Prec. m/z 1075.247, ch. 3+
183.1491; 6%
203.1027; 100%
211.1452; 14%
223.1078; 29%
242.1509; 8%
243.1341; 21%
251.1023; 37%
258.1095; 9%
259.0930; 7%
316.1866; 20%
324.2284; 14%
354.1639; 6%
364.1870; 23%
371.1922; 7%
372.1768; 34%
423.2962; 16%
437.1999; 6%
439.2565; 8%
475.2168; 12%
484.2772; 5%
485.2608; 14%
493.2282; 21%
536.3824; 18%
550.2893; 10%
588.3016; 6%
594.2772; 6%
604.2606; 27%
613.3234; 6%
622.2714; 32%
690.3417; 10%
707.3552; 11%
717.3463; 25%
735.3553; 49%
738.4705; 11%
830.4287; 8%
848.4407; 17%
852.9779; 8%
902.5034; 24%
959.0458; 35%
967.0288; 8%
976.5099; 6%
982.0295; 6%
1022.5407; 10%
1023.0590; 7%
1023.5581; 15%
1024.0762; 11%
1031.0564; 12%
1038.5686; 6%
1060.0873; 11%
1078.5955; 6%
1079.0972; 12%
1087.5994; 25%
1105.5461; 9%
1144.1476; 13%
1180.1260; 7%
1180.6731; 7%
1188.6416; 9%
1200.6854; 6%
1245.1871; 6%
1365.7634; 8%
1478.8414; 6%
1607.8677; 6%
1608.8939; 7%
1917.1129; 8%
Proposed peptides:
  SYLEELIQEPVLENADYHTKIPLLVLPS (confidence 0.90)
Elemental formula: C149H235N33O46; Matched intensity: 68%; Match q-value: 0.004; Source protein: UspA domain-containing protein (Celly_2045, F0RDV6); Residues: 253-280; Protein's organism: Cellulophaga lytica; Order not shown by the fragments: S1-Y2, Q8-E9, P10-I21, P22-V25, P27-S28
Peak annotations:
* 183.1491 = internal-IP-CO
* 203.1027 = y2
* 211.1452 = internal-IP
* 223.1078 = a2
* 242.1509 = internal-IQ
* 243.1341 = internal-LE
* 251.1023 = b2
* 258.1095 = internal-QE
* 259.0930 = internal-EE
* 316.1866 = y3
* 324.2284 = internal-IPL
* 354.1639 = internal-LEE-H2O
* 364.1870 = b3
* 371.1922 = internal-IQE
* 372.1768 = internal-LEE
* 423.2962 = internal-PLLV
* 439.2565 = internal-EPVL
* 475.2168 = b4-H2O
* 484.2772 = internal-ELIQ
* 485.2608 = internal-LEEL
* 493.2282 = b4
* 536.3824 = internal-PLLVL
* 594.2772 = a5
* 604.2606 = b5-H2O
* 622.2714 = b5
* 717.3463 = b6-H2O
* 735.3553 = b6
* 738.4705 = y7
* 830.4287 = b7-H2O
* 848.4407 = b7
* 1060.0873 = y19++
* 1105.5461 = b9
* 1180.1260 = y21-NH3++
* 1188.6416 = y21++
* 1245.1871 = y22++

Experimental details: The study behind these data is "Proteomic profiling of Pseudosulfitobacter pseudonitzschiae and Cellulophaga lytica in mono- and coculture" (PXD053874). Organisms in this study: Cellulophaga lytica and Pseudosulfitobacter pseudonitzschiae. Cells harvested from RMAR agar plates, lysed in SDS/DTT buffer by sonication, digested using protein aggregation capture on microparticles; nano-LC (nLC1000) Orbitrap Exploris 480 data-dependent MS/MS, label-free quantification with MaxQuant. Experimental condition: material: cells from agar colonies; medium: RMAR agar (1.2% agar). enzyme=trypsin. Tandem mass spectra were obtained on Orbitrap Exploris 480 by means of HCD fragmentation.